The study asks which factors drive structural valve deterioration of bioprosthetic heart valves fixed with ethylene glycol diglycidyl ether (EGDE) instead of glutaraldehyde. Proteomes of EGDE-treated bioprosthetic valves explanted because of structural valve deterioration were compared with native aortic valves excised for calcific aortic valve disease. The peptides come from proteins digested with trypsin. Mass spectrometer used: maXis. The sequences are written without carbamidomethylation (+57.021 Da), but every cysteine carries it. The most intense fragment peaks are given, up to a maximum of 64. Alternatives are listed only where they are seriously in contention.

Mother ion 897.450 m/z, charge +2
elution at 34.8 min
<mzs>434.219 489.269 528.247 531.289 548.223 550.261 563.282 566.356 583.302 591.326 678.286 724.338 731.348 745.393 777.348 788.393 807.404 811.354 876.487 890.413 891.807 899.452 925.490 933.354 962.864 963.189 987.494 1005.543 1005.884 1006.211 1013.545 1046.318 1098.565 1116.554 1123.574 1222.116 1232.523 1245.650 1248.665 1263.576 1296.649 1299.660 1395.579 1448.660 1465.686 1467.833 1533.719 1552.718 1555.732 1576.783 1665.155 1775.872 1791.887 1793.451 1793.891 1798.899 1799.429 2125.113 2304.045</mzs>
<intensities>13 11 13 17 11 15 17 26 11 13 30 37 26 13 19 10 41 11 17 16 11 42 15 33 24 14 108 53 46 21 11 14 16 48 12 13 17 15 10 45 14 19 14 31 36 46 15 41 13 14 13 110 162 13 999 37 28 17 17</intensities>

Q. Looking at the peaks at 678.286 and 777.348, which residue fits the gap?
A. Between the peaks lies a gap of 99.062, matching valine (V), for which the residue mass is 99.068.

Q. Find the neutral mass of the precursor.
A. 1792.885 Da, from (m/z − 1.00728) × 2.

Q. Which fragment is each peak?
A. 434.22 is y3 | 678.29 is y5 | 777.35 is y6 | 987.49 is y8 | 1116.55 is y9 | 1465.69 is y11 | 1552.72 is y12 | 531.29 is b4 | 807.40 is b6 | 1245.65 is b10 | 550.26 is y9-NH3++ | 1448.66 is y11-NH3 | 724.34 is y11-H2O++ | 1793.89 is parent

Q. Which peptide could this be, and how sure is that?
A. LKSW[Oxidation]FEPLVEDMQR 90%